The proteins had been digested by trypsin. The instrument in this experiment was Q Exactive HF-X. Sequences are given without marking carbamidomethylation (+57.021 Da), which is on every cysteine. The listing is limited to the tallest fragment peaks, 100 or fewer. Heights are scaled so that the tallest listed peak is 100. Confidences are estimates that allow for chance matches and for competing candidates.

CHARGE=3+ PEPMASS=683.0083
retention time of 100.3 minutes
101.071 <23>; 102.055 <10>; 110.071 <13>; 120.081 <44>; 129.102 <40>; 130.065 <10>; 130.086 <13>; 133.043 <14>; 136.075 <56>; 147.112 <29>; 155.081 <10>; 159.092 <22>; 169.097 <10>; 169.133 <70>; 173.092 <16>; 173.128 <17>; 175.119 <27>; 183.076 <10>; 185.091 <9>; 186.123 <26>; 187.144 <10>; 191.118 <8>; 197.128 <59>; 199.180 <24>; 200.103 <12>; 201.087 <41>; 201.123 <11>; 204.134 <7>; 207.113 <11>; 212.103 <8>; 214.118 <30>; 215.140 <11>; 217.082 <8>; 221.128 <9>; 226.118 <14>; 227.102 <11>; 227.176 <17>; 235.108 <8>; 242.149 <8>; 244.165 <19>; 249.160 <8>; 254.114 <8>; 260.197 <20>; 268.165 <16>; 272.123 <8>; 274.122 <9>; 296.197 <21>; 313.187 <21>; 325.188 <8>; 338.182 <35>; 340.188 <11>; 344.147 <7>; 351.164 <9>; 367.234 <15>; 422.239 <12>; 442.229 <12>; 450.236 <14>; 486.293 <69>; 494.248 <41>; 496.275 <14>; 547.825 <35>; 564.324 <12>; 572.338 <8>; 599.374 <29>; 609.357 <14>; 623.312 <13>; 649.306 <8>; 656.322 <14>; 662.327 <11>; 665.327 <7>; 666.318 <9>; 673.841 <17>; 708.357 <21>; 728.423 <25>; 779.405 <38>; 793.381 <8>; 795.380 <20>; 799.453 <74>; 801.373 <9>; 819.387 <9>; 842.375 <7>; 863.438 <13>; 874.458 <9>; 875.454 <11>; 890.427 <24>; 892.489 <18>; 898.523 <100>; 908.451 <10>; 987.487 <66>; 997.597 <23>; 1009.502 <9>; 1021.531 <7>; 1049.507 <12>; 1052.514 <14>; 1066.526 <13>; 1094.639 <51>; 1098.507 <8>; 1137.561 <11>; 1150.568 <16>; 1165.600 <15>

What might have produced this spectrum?
VNVEVDYIQPPNQGFAEK
Probability: 99%

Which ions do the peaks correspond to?
101.071 [immonium Q], 102.055 [immonium E], 120.081 [immonium F], 129.102 [y1-H2O+], 130.086 [y1-NH3+], 136.075 [immonium Y], 147.112 [y1+], 186.123 [a2+], 214.118 [b2+], 313.187 [b3+], 344.147 [internal EVD], 442.229 [b4+], 494.248 [y9++], 656.322 [b6+], 793.381 [y7+], 801.373 [b7-H2O+], 819.387 [b7+], 890.427 [y8+], 908.451 [y16-H2O++], 987.487 [y9+]

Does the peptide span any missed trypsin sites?
The peptide contains none.

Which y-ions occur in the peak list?
y1, y7, y8 and y9.